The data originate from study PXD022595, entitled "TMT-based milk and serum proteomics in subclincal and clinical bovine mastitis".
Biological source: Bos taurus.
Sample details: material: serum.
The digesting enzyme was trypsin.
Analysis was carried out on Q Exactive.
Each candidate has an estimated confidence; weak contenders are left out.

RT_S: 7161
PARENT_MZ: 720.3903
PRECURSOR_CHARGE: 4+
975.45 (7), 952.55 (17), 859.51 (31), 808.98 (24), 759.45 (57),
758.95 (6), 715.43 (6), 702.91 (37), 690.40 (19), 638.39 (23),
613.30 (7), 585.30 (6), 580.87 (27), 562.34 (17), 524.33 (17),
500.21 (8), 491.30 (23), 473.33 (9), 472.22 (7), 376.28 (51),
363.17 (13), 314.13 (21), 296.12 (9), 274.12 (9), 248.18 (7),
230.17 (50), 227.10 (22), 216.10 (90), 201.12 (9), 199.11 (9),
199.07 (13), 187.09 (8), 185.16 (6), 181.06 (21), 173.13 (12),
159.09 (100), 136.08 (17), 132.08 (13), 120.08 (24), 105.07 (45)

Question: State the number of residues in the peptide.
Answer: 20 residues in total.

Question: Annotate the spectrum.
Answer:
m/z 376.28: y(1) +K[TMT6plex]
m/z 491.30: y(2) +D
m/z 562.34: y(3) +A
m/z 690.40: y(4) +Q
m/z 524.33: y(5)^2 +K[TMT6plex]
m/z 580.87: y(6)^2 +L
m/z 638.39: y(7)^2 +D
m/z 702.91: y(8)^2 +E
m/z 759.45: y(9)^2 +I
m/z 808.98: y(10)^2 +V
m/z 859.51: y(11)^2 +T
m/z 952.55: y(12)^2 +W
m/z 216.10: b(2) +SQ
m/z 363.17: b(3) +F
m/z 975.45: b(8)
m/z 199.07: b(2)-NH3
m/z 173.13: internal-TV-CO
m/z 199.11: internal-PE-CO
m/z 201.12: internal-TV
m/z 227.10: internal-PE
m/z 274.12: internal-SW
m/z 296.12: internal-PES-H2O
m/z 314.13: internal-PES
m/z 500.21: internal-PESW
m/z 613.30: internal-PESWL
m/z 120.08: immonium F
m/z 159.09: immonium W
m/z 230.17: whole tag

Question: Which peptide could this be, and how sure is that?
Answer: SQFPESWLWTVIEDLK[TMT6plex]QADK[TMT6plex]
How sure: 99%
Alternatives: none